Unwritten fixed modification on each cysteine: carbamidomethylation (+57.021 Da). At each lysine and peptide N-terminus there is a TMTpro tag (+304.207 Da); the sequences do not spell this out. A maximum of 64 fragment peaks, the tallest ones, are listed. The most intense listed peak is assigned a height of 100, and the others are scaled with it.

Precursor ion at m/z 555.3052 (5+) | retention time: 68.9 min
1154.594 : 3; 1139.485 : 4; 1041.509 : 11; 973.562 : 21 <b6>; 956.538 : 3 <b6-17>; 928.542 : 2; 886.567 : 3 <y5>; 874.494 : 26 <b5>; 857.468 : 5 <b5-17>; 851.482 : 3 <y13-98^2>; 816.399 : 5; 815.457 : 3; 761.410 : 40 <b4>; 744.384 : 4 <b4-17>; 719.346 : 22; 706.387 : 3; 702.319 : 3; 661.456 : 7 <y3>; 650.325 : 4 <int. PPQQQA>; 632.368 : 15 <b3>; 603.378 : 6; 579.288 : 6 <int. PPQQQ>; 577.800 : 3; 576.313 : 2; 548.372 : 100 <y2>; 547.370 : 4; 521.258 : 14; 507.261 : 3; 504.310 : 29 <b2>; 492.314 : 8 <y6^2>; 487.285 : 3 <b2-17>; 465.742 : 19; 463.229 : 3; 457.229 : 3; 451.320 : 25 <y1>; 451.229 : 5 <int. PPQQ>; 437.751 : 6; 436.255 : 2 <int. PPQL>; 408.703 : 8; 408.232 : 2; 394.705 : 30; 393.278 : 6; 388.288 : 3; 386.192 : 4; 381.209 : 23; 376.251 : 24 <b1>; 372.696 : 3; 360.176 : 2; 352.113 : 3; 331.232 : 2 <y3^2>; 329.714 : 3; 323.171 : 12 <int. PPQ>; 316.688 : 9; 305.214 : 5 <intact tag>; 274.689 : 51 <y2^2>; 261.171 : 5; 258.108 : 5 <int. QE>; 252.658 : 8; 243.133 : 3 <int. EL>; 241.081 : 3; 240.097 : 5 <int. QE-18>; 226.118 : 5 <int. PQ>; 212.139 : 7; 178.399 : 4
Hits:
1. AQQELVPPQQQAS[Phospho]PPQLPK, confident
Modifications: phosphorylation on S13
Formula: C108[13C]14H201N28[15N]4O38P
Mass error: +1.0 ppm
Backbone bonds with an ion: 11 of 18
Taxon: Homo sapiens
Residues whose order the peaks leave open: P7-S13, P15-Q16

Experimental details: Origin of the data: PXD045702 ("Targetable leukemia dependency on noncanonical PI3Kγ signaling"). Sample organism: Homo sapiens. Recorded for this sample: extract: phosphopeptide enrichment (Fe-NTA). The proteins had been digested by trypsin. The spectra come from Orbitrap Fusion Lumos, and fragmentation was by HCD.